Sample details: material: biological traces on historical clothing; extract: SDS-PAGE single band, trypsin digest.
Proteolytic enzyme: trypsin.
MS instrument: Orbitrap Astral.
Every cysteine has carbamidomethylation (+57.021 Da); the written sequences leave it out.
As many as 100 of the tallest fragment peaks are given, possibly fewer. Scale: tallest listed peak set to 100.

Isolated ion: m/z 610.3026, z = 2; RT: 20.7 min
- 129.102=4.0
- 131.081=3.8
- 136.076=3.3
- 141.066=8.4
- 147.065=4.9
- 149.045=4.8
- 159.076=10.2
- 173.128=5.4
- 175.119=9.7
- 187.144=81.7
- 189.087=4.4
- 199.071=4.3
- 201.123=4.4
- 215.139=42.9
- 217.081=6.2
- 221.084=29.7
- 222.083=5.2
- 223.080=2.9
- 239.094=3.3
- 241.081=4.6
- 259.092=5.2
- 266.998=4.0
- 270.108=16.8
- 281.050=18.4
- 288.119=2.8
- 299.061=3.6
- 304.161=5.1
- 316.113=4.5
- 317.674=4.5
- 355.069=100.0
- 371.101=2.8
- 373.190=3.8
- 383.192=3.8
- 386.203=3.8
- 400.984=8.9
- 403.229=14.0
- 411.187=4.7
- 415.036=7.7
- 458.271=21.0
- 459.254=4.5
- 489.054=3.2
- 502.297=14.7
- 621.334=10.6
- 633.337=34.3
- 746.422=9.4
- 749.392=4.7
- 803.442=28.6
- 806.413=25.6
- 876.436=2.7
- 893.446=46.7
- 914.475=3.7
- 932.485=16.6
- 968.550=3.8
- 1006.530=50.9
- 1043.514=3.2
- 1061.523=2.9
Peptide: ASEEGIMVVER
ID confidence: 99%
Lower-ranked matches: none in contention
Mods: none | Explained intensity: 26% | Backbone bonds with an ion: 9 of 10 | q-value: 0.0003 | Neutral mass: 1218.591 Da | Residues the ladder does not order: A1-S2
Annotation:
131.081 a2
141.066 b2-H2O
159.076 b2
175.119 y1
270.108 b3-H2O
288.119 b3
304.161 y2
316.113 internal EEG
386.203 y3-NH3
403.229 y3
502.297 y4
633.337 y5
746.422 y6
803.442 y7
914.475 y8-H2O
932.485 y8
1043.514 y9-H2O
1061.523 y9